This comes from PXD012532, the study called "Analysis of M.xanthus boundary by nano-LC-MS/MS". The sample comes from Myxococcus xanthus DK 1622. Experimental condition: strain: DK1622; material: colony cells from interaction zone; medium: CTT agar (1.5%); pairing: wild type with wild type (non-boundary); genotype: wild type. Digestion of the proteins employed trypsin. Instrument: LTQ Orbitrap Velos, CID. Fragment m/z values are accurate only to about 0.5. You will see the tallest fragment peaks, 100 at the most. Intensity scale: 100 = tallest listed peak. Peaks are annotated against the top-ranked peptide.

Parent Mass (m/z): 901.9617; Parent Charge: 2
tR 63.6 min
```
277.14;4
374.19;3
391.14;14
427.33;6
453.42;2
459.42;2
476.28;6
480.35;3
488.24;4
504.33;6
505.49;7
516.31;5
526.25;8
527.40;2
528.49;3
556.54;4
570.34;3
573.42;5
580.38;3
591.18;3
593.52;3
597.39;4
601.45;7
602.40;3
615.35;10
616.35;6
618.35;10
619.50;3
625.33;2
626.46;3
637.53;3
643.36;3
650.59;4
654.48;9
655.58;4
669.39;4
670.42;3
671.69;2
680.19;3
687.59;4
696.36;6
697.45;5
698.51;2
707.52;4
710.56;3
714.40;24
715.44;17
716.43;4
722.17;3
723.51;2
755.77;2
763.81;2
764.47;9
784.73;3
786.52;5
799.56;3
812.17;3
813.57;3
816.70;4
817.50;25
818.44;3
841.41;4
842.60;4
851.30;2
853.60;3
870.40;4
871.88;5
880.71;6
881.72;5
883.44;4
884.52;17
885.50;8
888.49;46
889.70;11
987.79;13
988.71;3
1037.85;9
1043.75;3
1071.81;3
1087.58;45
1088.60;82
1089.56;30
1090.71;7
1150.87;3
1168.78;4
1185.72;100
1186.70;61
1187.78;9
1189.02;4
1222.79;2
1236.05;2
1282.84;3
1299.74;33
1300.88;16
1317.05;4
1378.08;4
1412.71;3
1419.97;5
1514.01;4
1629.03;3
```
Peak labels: 277.14 = b2 | 374.19 = b3-NH3 | 391.14 = b3 | 427.33 = y3 | 476.28 = a4 | 504.33 = b4 | 526.25 = y4 | 527.40 = y4 isotope | 601.45 = b5-NH3 | 602.40 = b5-NH3 isotope | 618.35 = b5 | 619.50 = b5 isotope | 654.48 = y5 | 655.58 = y5 isotope | 715.44 = b6 | 716.43 = b6 isotope | 817.50 = y6 | 818.44 = y6 isotope | 870.40 = y7-H2O | 888.49 = y7 | 1088.60 = y9 | 1089.56 = y9 isotope | 1185.72 = y10 | 1186.70 = y10 isotope | 1299.74 = y11 | 1300.88 = y11 isotope | 1412.71 = y12
Match: IYNINPTVAYQVHDR (0.99)
PTMs: none
Calculated mass: 1801.9111 Da
Share of listed intensity explained: 57%
Cleavages seen: 10 of 14
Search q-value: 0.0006
From protein: Outer membrane protein P1 (MXAN_7040, Q1CWS0)
Protein positions: 138-152
Protein's organism: Myxococcus xanthus
Neutral mass: 1801.909 Da
Cleavage: one end was not made by the enzyme
Order taken from the database: I1-Y2, T7-V8, H13-R15